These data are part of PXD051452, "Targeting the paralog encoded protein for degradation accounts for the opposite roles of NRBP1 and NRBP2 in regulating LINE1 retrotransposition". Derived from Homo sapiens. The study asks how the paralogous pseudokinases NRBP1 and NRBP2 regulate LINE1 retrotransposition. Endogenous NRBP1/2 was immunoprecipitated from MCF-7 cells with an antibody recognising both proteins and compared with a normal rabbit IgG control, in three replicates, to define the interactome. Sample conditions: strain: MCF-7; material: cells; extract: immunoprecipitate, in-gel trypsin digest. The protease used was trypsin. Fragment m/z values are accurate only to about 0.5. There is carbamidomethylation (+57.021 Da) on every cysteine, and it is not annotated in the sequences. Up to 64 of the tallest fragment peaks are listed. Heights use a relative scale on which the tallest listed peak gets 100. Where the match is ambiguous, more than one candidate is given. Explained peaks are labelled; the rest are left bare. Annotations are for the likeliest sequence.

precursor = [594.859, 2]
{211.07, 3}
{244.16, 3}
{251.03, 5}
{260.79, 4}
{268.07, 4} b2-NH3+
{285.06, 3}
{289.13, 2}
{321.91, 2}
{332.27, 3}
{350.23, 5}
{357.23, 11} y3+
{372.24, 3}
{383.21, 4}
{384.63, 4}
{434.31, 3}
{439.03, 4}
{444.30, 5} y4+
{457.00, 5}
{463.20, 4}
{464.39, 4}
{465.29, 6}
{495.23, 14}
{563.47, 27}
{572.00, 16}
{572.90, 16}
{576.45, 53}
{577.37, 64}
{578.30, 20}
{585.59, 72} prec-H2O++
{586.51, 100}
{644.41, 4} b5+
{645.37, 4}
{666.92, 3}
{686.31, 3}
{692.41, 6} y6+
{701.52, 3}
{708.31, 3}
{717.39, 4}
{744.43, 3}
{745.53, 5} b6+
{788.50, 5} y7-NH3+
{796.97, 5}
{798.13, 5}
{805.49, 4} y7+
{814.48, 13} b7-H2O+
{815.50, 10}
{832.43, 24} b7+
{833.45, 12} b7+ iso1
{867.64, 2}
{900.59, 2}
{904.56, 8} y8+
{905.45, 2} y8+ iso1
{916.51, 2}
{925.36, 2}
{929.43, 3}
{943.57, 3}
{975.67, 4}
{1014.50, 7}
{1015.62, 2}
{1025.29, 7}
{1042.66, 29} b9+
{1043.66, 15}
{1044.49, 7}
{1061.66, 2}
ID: QRVIFTSPIK
Est. probability: 0.99
Calculated monoisotopic mass: 1187.7026 Da; Matched intensity: 30%; Bond coverage: 7 of 9; From protein: Exosome RNA helicase MTR4 (MTREX, P42285); Protein positions: 183-192; Protein's organism: Homo sapiens; Stretches of unproven order: Q1-R2, P8-I9